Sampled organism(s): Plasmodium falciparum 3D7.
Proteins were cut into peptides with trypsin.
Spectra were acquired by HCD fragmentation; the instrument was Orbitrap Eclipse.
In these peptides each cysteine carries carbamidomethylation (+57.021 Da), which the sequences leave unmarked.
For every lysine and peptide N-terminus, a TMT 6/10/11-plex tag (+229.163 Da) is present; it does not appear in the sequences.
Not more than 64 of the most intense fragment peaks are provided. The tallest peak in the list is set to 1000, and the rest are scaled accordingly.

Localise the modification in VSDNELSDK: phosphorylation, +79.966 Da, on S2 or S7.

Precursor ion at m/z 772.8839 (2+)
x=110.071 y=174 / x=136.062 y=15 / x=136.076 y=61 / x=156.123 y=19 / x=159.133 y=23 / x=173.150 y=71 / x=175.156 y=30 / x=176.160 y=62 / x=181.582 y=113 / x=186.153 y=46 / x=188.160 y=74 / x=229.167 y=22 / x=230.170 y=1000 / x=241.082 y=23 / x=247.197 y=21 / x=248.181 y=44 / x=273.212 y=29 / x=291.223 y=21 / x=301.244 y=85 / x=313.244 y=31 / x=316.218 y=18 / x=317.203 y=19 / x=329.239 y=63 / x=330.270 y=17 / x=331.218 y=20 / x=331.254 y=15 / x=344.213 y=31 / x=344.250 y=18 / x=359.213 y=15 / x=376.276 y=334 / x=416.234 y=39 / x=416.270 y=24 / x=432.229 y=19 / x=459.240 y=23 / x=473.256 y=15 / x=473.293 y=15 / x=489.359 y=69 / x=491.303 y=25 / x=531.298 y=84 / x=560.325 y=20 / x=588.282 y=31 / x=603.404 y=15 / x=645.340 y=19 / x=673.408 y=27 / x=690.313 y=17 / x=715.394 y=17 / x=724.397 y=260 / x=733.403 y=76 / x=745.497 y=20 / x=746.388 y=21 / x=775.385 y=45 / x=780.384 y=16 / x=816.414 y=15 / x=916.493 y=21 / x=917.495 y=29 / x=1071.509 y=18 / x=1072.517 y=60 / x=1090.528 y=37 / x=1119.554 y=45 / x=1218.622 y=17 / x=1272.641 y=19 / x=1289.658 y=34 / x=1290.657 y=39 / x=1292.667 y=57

Modification at S7 explains b2 at 416.270, b3 at 531.298 and b4 at 645.340; modification at S2 does not. It is on S7, making the peptide VSDNELS[+79.9663]DK.

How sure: firm
Peaks accounted for:
* 230.17 = tag ion
* 376.28 = y1
* 301.24 = a1
* 531.30 = b3
* 329.24 = b1
* 673.41 = y4-H3PO4
* 491.30 = y2
* 416.27 = b2
* 916.49 = y6-H3PO4
* 560.33 = y3-H3PO4
* 645.34 = b4
* 1071.51 = b8-H3PO4
* 473.29 = y2-H2O